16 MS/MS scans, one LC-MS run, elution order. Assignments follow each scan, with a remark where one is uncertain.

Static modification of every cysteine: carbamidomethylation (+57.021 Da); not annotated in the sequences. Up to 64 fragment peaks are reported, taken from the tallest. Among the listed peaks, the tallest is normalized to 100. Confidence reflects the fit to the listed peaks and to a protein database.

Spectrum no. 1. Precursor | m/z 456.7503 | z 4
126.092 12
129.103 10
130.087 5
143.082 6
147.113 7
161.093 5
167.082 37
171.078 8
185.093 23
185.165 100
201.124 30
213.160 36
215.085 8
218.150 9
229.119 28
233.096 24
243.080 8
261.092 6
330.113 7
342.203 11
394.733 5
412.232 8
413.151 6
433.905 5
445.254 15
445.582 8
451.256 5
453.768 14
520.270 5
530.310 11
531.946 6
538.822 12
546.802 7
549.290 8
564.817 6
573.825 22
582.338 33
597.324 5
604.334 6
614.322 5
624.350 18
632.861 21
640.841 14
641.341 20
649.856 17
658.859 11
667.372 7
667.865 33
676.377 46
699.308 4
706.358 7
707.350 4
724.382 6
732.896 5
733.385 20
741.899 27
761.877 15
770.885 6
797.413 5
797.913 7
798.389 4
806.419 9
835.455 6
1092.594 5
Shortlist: not identified

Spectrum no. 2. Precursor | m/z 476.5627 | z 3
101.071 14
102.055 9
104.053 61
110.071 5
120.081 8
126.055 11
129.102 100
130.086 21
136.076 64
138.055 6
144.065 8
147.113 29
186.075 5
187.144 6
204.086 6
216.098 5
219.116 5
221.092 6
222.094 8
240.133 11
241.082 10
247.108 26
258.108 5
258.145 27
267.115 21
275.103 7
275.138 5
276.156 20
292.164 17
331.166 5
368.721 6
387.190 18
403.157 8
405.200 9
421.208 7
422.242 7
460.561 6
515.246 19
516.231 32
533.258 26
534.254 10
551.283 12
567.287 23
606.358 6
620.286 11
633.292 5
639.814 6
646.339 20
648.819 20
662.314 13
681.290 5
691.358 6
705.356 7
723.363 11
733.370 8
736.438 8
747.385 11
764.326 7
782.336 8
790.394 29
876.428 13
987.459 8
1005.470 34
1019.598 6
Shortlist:
1) MYKEETLQEEK (0.99)
Assignments:
101.071 14 immonium Q
102.055 9 immonium E
104.053 61 immonium M
110.071 5 unknown
120.081 8 unknown
126.055 11 unknown
129.102 100 y_1-H2O
130.086 21 y_1-NH3
136.076 64 immonium Y
138.055 6 unknown
144.065 8 unknown
147.113 29 y_1
186.075 5 unknown
187.144 6 unknown
204.086 6 unknown
216.098 5 unknown
219.116 5 unknown
221.092 6 unknown
222.094 8 unknown
240.133 11 unknown
241.082 10 unknown
247.108 26 unknown
258.108 5 QE internal
258.145 27 y_2-H2O
267.115 21 a_2
275.103 7 unknown
275.138 5 unknown
276.156 20 y_2
292.164 17 YK internal
331.166 5 unknown
368.721 6 unknown
387.190 18 y_3-H2O
403.157 8 unknown
405.200 9 y_3
421.208 7 YKE internal
422.242 7 unknown
460.561 6 unknown
515.246 19 y_4-H2O
516.231 32 y_4-NH3
533.258 26 y_4
534.254 10 unknown
551.283 12 unknown
567.287 23 y_9++
606.358 6 unknown
620.286 11 unknown
633.292 5 unknown
639.814 6 y_10-H2O++
646.339 20 y_5
648.819 20 y_10++
662.314 13 unknown
681.290 5 b_5
691.358 6 unknown
705.356 7 unknown
723.363 11 unknown
733.370 8 unknown
736.438 8 unknown
747.385 11 y_6
764.326 7 b_6-H2O
782.336 8 b_6
790.394 29 unknown
876.428 13 y_7
987.459 8 y_8-H2O
1005.470 34 y_8
1019.598 6 unknown

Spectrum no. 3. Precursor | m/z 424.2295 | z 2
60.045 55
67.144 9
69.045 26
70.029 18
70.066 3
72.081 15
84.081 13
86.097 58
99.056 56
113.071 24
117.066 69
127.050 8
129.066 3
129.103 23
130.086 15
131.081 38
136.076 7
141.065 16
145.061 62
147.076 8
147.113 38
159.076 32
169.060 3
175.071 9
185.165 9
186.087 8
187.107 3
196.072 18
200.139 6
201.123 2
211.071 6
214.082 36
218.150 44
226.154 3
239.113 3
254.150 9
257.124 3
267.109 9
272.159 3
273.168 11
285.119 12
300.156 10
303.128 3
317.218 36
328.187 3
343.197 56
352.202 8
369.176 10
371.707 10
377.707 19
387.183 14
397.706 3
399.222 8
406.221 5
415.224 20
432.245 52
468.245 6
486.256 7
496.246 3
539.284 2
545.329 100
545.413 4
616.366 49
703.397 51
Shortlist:
1) SGSVAVEAK (0.35)
2) SGSAVVEAK (0.20)
These differ by one swap of neighbours.
Assignments (best match):
60.045 55 a_1
67.144 9 unknown
69.045 26 unknown
70.029 18 unknown
70.066 3 unknown
72.081 15 immonium V
84.081 13 immonium K-NH3
86.097 58 unknown
99.056 56 unknown
113.071 24 unknown
117.066 69 a_2
127.050 8 b_2-H2O
129.066 3 unknown
129.103 23 y_1-H2O
130.086 15 y_1-NH3
131.081 38 unknown
136.076 7 unknown
141.065 16 unknown
145.061 62 b_2
147.076 8 unknown
147.113 38 y_1
159.076 32 unknown
169.060 3 unknown
175.071 9 unknown
185.165 9 unknown
186.087 8 unknown
187.107 3 SV internal
196.072 18 unknown
200.139 6 y_2-H2O
201.123 2 y_2-NH3
211.071 6 unknown
214.082 36 b_3-H2O
218.150 44 y_2
226.154 3 unknown
239.113 3 unknown
254.150 9 unknown
257.124 3 unknown
267.109 9 unknown
272.159 3 unknown
273.168 11 unknown
285.119 12 unknown
300.156 10 AVE internal
303.128 3 unknown
317.218 36 unknown
328.187 3 unknown
343.197 56 y_7-H2O++
352.202 8 y_7++
369.176 10 unknown
371.707 10 y_8-H2O++
377.707 19 unknown
387.183 14 unknown
397.706 3 unknown
399.222 8 VAVE internal
406.221 5 unknown
415.224 20 prec-H2O++
432.245 52 unknown
468.245 6 unknown
486.256 7 unknown
496.246 3 unknown
539.284 2 unknown
545.329 100 unknown
545.413 4 unknown
616.366 49 y_6
703.397 51 y_7

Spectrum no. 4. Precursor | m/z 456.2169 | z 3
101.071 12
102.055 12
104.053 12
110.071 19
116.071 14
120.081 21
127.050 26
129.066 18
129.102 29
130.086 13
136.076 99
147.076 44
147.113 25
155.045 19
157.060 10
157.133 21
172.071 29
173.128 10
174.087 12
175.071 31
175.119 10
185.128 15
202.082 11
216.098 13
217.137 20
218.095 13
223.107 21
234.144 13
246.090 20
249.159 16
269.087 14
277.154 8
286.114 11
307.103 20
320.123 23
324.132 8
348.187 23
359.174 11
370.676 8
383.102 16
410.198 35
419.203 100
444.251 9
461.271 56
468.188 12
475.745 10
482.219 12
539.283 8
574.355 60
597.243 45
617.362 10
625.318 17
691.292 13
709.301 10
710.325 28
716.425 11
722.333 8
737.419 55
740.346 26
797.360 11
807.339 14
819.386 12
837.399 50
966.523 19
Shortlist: no reliable match

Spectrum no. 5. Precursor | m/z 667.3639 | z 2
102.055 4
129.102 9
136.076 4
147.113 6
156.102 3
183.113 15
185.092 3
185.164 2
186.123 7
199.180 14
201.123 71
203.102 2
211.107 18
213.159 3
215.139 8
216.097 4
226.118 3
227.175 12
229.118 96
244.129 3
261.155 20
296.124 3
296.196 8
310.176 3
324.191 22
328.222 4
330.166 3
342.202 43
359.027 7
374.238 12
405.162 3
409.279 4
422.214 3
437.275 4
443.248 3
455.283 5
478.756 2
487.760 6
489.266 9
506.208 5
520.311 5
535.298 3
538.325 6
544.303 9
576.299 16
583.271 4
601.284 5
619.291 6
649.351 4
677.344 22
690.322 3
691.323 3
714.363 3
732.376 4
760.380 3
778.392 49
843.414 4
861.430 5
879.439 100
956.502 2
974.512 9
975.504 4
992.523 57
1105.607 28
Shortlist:
1) LDLTLARTMGDK (0.45)
Assignments:
102.055 4 unknown
129.102 9 y_1-H2O
136.076 4 unknown
147.113 6 y_1
156.102 3 unknown
183.113 15 unknown
185.092 3 unknown
185.164 2 unknown
186.123 7 unknown
199.180 14 unknown
201.123 71 a_2
203.102 2 unknown
211.107 18 b_2-H2O
213.159 3 unknown
215.139 8 LT internal
216.097 4 unknown
226.118 3 unknown
227.175 12 unknown
229.118 96 b_2
244.129 3 y_2-H2O
261.155 20 unknown
296.124 3 unknown
296.196 8 unknown
310.176 3 unknown
324.191 22 b_3-H2O
328.222 4 LTL internal
330.166 3 DLT internal
342.202 43 b_3
359.027 7 unknown
374.238 12 unknown
405.162 3 unknown
409.279 4 unknown
422.214 3 unknown
437.275 4 unknown
443.248 3 b_4
455.283 5 unknown
478.756 2 unknown
487.760 6 y_9-H2O++
489.266 9 unknown
506.208 5 unknown
520.311 5 unknown
535.298 3 unknown
538.325 6 b_5-H2O
544.303 9 y_10-H2O++
576.299 16 unknown
583.271 4 unknown
601.284 5 unknown
619.291 6 unknown
649.351 4 unknown
677.344 22 unknown
690.322 3 y_6-NH3
691.323 3 unknown
714.363 3 unknown
732.376 4 unknown
760.380 3 y_7-H2O
778.392 49 y_7
843.414 4 unknown
861.430 5 unknown
879.439 100 unknown
956.502 2 unknown
974.512 9 y_9-H2O
975.504 4 y_9-NH3
992.523 57 y_9
1105.607 28 y_10

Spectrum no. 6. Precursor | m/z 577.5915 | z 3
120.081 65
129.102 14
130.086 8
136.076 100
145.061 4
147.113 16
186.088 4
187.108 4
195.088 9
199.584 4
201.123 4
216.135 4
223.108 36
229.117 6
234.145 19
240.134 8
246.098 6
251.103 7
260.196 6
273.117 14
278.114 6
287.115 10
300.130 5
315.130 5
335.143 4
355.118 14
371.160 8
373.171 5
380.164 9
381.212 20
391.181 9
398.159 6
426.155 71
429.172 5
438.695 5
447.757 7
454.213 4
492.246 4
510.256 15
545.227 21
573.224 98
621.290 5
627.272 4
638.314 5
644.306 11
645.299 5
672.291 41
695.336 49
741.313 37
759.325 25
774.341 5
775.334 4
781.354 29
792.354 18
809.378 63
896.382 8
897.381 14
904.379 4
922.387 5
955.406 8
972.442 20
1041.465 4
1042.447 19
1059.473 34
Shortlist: none found

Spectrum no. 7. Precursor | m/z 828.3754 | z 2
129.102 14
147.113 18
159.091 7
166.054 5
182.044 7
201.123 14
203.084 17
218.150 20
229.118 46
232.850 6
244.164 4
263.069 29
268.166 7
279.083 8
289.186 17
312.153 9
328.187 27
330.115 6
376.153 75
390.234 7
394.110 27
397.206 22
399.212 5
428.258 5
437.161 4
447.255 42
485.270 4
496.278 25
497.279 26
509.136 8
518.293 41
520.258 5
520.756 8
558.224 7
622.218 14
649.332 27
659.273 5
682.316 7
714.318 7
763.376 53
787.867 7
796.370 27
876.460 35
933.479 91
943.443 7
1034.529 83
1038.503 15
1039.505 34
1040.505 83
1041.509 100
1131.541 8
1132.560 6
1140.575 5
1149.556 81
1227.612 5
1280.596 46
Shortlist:
1) LDM(ox)MDTGLNMAGTAAK (0.99)
Assignments:
129.102 14 y_1-H2O
147.113 18 y_1
159.091 7 unknown
166.054 5 unknown
182.044 7 unknown
201.123 14 a_2
203.084 17 MA internal
218.150 20 y_2
229.118 46 b_2
232.850 6 unknown
244.164 4 unknown
263.069 29 DM(ox) internal
268.166 7 unknown
279.083 8 M(ox)M internal
289.186 17 y_3
312.153 9 b_3-CH4SO
328.187 27 unknown
330.115 6 unknown
376.153 75 b_3
390.234 7 y_4
394.110 27 DM(ox)M internal
397.206 22 unknown
399.212 5 unknown
428.258 5 unknown
437.161 4 unknown
447.255 42 y_5
485.270 4 unknown
496.278 25 unknown
497.279 26 unknown
509.136 8 DM(ox)MD internal
518.293 41 y_6
520.258 5 unknown
520.756 8 unknown
558.224 7 b_5-CH4SO
622.218 14 b_5
649.332 27 y_7
659.273 5 b_6-CH4SO
682.316 7 y_14-CH4SO++
714.318 7 y_14++
763.376 53 y_8
787.867 7 unknown
796.370 27 prec-CH4SO++
876.460 35 y_9
933.479 91 y_10
943.443 7 unknown
1034.529 83 y_11
1038.503 15 unknown
1039.505 34 unknown
1040.505 83 unknown
1041.509 100 unknown
1131.541 8 y_12-H2O
1132.560 6 unknown
1140.575 5 unknown
1149.556 81 y_12
1227.612 5 unknown
1280.596 46 y_13

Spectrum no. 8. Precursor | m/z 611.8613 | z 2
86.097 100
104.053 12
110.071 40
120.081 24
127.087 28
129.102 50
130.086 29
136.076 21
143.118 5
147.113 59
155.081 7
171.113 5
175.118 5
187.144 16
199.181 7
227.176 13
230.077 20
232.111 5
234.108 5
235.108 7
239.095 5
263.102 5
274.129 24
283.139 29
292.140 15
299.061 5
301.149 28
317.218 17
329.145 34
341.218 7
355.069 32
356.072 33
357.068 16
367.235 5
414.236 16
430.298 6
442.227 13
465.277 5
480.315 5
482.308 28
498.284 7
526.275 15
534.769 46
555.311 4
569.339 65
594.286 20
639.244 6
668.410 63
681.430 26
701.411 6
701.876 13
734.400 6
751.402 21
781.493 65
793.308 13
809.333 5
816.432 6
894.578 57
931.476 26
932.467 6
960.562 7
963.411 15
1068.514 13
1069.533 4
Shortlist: unidentified

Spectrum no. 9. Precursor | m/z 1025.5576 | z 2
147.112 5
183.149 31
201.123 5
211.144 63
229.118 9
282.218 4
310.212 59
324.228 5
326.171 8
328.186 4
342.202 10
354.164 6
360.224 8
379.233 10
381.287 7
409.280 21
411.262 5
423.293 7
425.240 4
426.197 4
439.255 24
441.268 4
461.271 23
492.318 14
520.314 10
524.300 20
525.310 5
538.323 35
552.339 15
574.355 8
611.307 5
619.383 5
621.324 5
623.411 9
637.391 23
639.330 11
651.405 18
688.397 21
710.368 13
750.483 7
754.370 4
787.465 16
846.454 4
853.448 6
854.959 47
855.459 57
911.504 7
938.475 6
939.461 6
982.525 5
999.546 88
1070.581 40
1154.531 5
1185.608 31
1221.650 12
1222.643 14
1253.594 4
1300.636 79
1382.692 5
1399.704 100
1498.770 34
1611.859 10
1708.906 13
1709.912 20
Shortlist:
1) LDIPLVVDDAPDVNITNVK (0.99)
Assignments:
147.112 5 y_1
183.149 31 IP-CO internal
201.123 5 a_2
211.144 63 IP internal
229.118 9 b_2
282.218 4 unknown
310.212 59 PLV internal
324.228 5 IPL internal
326.171 8 DIP internal
328.186 4 unknown
342.202 10 b_3
354.164 6 unknown
360.224 8 y_3
379.233 10 unknown
381.287 7 unknown
409.280 21 PLVV internal
411.262 5 a_4
423.293 7 IPLV internal
425.240 4 unknown
426.197 4 PDVN internal
439.255 24 b_4
441.268 4 unknown
461.271 23 y_4
492.318 14 unknown
520.314 10 unknown
524.300 20 unknown
525.310 5 unknown
538.323 35 unknown
552.339 15 b_5
574.355 8 y_5
611.307 5 unknown
619.383 5 unknown
621.324 5 unknown
623.411 9 a_6
637.391 23 unknown
639.330 11 PLVVDD internal
651.405 18 b_6
688.397 21 y_6
710.368 13 unknown
750.483 7 unknown
754.370 4 unknown
787.465 16 y_7
846.454 4 unknown
853.448 6 unknown
854.959 47 y_16++
855.459 57 y_16++ M+1
911.504 7 y_17++
938.475 6 unknown
939.461 6 unknown
982.525 5 y_9-NH3
999.546 88 y_9
1070.581 40 y_10
1154.531 5 unknown
1185.608 31 y_11
1221.650 12 unknown
1222.643 14 unknown
1253.594 4 unknown
1300.636 79 y_12
1382.692 5 unknown
1399.704 100 y_13
1498.770 34 y_14
1611.859 10 y_15
1708.906 13 y_16
1709.912 20 y_16 M+1

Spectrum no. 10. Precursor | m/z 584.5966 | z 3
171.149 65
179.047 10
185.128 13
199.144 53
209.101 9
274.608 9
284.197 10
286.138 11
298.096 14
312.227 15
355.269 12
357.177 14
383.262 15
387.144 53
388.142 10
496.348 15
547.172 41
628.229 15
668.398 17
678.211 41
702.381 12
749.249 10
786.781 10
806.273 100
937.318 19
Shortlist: none found

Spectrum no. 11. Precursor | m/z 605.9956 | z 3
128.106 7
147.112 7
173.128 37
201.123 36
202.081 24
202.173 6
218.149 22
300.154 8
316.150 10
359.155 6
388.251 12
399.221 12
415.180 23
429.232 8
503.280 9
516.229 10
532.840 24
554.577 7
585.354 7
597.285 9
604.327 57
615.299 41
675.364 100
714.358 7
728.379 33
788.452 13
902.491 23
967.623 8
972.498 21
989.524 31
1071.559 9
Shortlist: unassigned

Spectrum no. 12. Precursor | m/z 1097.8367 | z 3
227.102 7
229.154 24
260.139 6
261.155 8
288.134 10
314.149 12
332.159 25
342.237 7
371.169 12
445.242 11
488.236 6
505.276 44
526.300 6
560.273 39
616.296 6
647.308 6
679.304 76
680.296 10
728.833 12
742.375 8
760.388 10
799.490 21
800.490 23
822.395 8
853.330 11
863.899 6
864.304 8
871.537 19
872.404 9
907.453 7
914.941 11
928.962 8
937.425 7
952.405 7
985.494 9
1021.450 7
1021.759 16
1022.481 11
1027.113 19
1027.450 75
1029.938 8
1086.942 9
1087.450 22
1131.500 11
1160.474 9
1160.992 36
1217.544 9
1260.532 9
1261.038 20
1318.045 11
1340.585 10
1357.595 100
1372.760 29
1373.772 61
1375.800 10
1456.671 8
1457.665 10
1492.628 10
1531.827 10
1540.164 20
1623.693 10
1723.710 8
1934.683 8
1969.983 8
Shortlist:
1) LVPSFLDSLFDNDEQDVPEGHDSTEPFNK (0.90)
Assignments:
227.102 7 unknown
229.154 24 unknown
260.139 6 unknown
261.155 8 y_2
288.134 10 unknown
314.149 12 PSF-H2O internal
332.159 25 PSF internal
342.237 7 unknown
371.169 12 unknown
445.242 11 PSFL internal
488.236 6 unknown
505.276 44 y_4
526.300 6 b_5-H2O
560.273 39 unknown
616.296 6 y_5-H2O
647.308 6 unknown
679.304 76 y_12++
680.296 10 unknown
728.833 12 y_13++
742.375 8 unknown
760.388 10 unknown
799.490 21 unknown
800.490 23 unknown
822.395 8 y_7
853.330 11 unknown
863.899 6 unknown
864.304 8 unknown
871.537 19 unknown
872.404 9 unknown
907.453 7 unknown
914.941 11 unknown
928.962 8 unknown
937.425 7 y_8
952.405 7 unknown
985.494 9 unknown
1021.450 7 unknown
1021.759 16 unknown
1022.481 11 unknown
1027.113 19 y_27+++
1027.450 75 unknown
1029.938 8 unknown
1086.942 9 y_19++
1087.450 22 y_19++ M+1
1131.500 11 y_10
1160.474 9 y_20++
1160.992 36 unknown
1217.544 9 unknown
1260.532 9 y_11
1261.038 20 unknown
1318.045 11 y_23++
1340.585 10 y_12-NH3
1357.595 100 y_12
1372.760 29 unknown
1373.772 61 unknown
1375.800 10 unknown
1456.671 8 y_13
1457.665 10 y_13 M+1
1492.628 10 unknown
1531.827 10 unknown
1540.164 20 y_27++
1623.693 10 unknown
1723.710 8 unknown
1934.683 8 unknown
1969.983 8 unknown

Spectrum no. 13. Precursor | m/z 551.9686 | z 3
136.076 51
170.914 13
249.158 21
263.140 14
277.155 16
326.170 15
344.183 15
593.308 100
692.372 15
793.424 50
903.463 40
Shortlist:
1) LYETLIQTVSSMIR (0.90)
Assignments:
136.076 51 immonium Y
170.914 13 unknown
249.158 21 a_2
263.140 14 unknown
277.155 16 b_2
326.170 15 ETL-H2O internal
344.183 15 ETL internal
593.308 100 y_5
692.372 15 y_6
793.424 50 y_7
903.463 40 y_8-H2O

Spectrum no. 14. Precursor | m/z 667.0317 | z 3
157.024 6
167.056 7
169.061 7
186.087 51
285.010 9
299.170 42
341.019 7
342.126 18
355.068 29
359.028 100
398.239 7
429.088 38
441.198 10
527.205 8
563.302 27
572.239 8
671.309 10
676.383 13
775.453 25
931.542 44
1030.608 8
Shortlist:
1) GQLVPDEVMVGVVLSEISK (0.90)
Assignments:
157.024 6 unknown
167.056 7 unknown
169.061 7 b_2-NH3
186.087 51 b_2
285.010 9 unknown
299.170 42 b_3
341.019 7 unknown
342.126 18 PDE internal
355.068 29 unknown
359.028 100 unknown
398.239 7 b_4
429.088 38 unknown
441.198 10 VPDE internal
527.205 8 unknown
563.302 27 y_5
572.239 8 PDEVM internal
671.309 10 PDEVMV internal
676.383 13 y_6
775.453 25 y_7
931.542 44 y_9
1030.608 8 y_10

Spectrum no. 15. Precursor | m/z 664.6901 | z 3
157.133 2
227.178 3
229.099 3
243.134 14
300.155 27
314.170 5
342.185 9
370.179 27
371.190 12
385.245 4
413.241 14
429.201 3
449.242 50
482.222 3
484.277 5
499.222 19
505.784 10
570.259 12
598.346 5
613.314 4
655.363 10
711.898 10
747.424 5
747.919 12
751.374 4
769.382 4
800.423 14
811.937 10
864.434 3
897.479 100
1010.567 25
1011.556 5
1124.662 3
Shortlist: no peptide assigned

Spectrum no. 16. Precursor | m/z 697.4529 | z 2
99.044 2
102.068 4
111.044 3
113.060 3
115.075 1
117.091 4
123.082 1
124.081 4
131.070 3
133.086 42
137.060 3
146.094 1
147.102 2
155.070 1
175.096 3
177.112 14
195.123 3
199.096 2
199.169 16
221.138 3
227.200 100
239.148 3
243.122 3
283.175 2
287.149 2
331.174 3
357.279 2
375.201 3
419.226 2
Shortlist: unidentified

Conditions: The sample was obtained from Nezara viridula. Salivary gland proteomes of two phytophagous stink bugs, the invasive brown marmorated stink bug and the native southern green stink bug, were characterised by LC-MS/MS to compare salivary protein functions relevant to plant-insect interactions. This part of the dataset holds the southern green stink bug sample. Sample conditions: material: salivary glands; sex and stage: mature female; extract: soluble protein extract, trypsin digest. Cleavage enzyme: trypsin. Acquired on Q Exactive Plus.